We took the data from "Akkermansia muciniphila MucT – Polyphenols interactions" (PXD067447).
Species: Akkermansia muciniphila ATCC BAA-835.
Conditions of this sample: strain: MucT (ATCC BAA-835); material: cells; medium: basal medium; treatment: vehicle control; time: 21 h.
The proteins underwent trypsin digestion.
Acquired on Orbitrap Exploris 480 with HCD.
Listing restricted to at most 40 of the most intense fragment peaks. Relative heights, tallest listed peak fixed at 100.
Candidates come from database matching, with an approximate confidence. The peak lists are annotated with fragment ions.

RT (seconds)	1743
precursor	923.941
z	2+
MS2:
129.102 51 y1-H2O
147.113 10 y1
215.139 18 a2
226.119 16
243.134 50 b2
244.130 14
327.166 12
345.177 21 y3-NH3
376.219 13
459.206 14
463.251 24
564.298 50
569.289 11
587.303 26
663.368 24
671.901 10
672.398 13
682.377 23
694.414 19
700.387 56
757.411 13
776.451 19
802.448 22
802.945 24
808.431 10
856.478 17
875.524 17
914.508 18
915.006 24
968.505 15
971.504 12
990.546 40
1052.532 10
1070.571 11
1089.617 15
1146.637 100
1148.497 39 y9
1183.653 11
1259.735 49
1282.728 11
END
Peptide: IEVTQQPYTMYMSQK
Confidence: low
Not ruled out: n/a
Neutral mass: 1845.867 Da
Likely also present: IETDKLGVDVLVTSTQK (2+), giving 376.219 [y3] | 459.206 [b4] | 463.251 [y4] | 564.298 [y5] | 587.303 [b5] | 663.368 [y6] | 700.387 [b6] | 757.411 [b7] | 776.451 [y7] | 856.478 [b8] | 875.524 [y8] | 971.504 [b9] | 990.546 [y9] | 1070.571 [b10] | 1089.617 [y10] | 1146.637 [y11] | 1183.653 [b11] | 1282.728 [b12]